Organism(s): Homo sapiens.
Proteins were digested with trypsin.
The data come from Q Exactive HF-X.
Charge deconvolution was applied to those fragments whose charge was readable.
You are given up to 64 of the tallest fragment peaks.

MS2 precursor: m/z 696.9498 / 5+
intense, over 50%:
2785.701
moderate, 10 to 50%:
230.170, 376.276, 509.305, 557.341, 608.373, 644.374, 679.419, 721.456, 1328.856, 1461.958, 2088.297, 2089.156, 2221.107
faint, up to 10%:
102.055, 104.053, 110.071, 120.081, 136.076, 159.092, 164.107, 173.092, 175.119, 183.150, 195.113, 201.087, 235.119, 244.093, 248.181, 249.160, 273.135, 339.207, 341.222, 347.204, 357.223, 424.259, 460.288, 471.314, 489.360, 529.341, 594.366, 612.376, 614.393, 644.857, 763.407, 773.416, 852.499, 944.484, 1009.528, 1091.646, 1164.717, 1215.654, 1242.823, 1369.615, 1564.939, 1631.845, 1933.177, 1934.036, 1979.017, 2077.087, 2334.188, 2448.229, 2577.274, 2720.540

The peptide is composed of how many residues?
The peptide has 29 residues.

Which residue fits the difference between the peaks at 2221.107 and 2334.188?
The gap is 113.081, which matches leucine or isoleucine (L/I), residue mass 113.084.

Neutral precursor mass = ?
Mass (neutral) 3479.713 Da, computed as (m/z − 1.00728) × 5.

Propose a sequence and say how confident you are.
(+229.16)-AAHVLMPHESTVEHTHVDINEMESPLATR (0.99)

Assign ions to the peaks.
E immonium at 102.055 | M immonium at 104.053 | H immonium at 110.071 | y1 at 175.119 | cleaved tag at 230.170 | y3 at 347.204 | y4 at 460.288 | b3 at 509.305 | y5 at 557.341 | b4 at 608.373 | y6 at 644.374 | b5 at 721.456 | y7 at 773.416 | b6 at 852.499 | b9 at 1215.654 | b13 at 1631.845 | b18 at 2221.107 | b19 at 2334.188 | b20 at 2448.229 | b21 at 2577.274

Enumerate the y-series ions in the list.
y1, y3, y4, y5, y6 and y7.

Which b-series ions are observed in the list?
b3, b4, b5, b6, b9, b13, b18, b19, b20 and b21.

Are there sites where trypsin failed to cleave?
No site was missed.